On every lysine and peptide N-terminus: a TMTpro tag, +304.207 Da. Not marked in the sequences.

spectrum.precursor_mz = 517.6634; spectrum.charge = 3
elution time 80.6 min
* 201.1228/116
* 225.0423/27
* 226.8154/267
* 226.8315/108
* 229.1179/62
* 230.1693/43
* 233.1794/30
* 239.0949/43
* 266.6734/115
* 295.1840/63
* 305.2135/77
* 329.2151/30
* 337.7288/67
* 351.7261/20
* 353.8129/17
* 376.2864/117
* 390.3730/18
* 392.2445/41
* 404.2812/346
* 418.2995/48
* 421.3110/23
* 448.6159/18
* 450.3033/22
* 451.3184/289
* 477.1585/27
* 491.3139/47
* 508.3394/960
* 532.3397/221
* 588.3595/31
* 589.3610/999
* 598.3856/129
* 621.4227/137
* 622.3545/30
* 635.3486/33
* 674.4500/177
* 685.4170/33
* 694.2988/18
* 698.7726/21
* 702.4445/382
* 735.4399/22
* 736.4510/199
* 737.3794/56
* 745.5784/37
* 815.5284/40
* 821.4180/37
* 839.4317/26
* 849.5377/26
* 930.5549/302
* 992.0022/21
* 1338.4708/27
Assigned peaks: {"y1": 451.3184, "y2": 508.3394, "y3": 621.4227, "y4": 736.4510, "y5": 849.5377, "b1": 404.2812, "b2": 532.3397, "b3": 589.3610, "b4": 702.4445, "b5": 815.5284, "b6": 930.5549, "y2-NH3": 491.3139, "b4-NH3": 685.4170, "a1": 376.2864, "a4": 674.4500, "int LD-CO": 201.1228, "int LD": 229.1179, "cleaved tag": 305.2135}
Ranked matches:
  VQGILDLGK, probability 99%
Molecular formula: C58[13C]14H125N13[15N]4O19
Calculated monoisotopic mass: 1549.9689 Da
Precursor mass error: -0.3 ppm
Bonds covered: 8 of 8
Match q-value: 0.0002
Species: Bdellovibrio bacteriovorus
Observed mass: 1549.968 Da

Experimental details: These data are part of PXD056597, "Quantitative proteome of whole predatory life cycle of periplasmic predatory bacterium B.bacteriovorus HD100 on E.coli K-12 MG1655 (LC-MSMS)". The sample under study is from Bdellovibrio bacteriovorus HD100. Cleavage enzyme: trypsin. Acquired on Orbitrap Fusion Lumos.